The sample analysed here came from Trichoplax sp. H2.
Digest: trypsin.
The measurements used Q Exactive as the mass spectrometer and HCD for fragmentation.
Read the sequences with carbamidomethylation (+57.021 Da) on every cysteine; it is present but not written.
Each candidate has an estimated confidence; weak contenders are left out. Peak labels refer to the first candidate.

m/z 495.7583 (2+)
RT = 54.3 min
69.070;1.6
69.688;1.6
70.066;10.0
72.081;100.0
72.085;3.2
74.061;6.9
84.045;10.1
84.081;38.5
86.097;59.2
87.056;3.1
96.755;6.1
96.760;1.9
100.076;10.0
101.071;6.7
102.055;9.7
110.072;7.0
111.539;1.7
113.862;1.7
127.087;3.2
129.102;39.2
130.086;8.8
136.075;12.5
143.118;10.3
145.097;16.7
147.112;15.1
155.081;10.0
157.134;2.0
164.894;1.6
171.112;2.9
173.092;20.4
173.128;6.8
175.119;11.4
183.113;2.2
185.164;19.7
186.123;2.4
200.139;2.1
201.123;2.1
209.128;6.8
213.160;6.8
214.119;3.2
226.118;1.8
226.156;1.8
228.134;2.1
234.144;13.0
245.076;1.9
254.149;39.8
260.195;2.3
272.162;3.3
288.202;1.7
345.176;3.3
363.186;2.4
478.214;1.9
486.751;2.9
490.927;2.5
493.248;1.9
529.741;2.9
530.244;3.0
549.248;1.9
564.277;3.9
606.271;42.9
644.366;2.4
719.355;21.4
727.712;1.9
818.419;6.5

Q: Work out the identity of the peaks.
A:
y1 +K: 147.112
y2 +S: 234.144
y3 +E: 363.186
y4 +D: 478.214
y5 +A: 549.248
y6 +G: 606.271
y7 +I: 719.355
y8 +V: 818.419
b2 +AT: 173.092
b3 +V: 272.162
y1-H2O: 129.102
y1-NH3: 130.086
y3-H2O: 345.176
b2-H2O: 155.081
b3-H2O: 254.149
a2: 145.097
p-H2O^2: 486.751
IG-CO internal: 143.118
IG internal: 171.112
TV-CO internal: 173.128
TV-H2O internal: 183.113
VI-CO internal: 185.164
TV internal: 201.123
VI internal: 213.160
DE internal: 245.076
imm V: 72.081
imm T: 74.061
imm E-H2O: 84.045
imm K-NH3: 84.081
imm L/I: 86.097
imm E: 102.055

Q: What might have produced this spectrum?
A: ATVIGADESK
Chance of being right: 0.99

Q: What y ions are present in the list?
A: y1, y2, y3, y4, y5, y6, y7 and y8.

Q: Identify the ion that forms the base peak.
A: The peak at m/z 72.081 is imm V: the immonium ion of valine.